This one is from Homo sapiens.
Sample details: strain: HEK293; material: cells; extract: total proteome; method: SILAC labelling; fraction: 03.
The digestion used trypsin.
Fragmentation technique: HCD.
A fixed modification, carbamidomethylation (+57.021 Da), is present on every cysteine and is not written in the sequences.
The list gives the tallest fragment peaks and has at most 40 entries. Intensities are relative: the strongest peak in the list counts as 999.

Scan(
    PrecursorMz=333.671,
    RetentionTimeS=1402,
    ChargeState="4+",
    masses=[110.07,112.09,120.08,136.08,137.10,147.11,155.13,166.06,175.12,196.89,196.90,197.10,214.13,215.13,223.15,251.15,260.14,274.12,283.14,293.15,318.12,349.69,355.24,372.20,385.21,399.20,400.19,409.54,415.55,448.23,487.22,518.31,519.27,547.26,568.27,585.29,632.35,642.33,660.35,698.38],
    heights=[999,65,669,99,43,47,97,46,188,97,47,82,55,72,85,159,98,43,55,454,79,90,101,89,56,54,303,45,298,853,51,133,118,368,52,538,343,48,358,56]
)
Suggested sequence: SGRGEFLHLCR
Chance of being right: 0.99
Competing matches: nothing close
Theoretical neutral mass: 1330.6564 Da | Source protein: THO complex subunit 2 (THOC2, Q8NI27) | Taxon: Homo sapiens
Labelled peaks: 110.07 -> immonium H, 448.23 -> y3, 120.08 -> immonium F, 585.29 -> y4, 293.15 -> y4^2, 400.19 -> int(GRGE), 415.55 -> y10^3, 175.12 -> y1, 251.15 -> int(LH), 349.69 -> y5^2, 223.15 -> int(LH-28), 318.12 -> y2-17, 112.09 -> immonium R-17, 698.38 -> y5, 214.13 -> int(GR), 568.27 -> y4-17, 487.22 -> b5, 274.12 -> int(LC)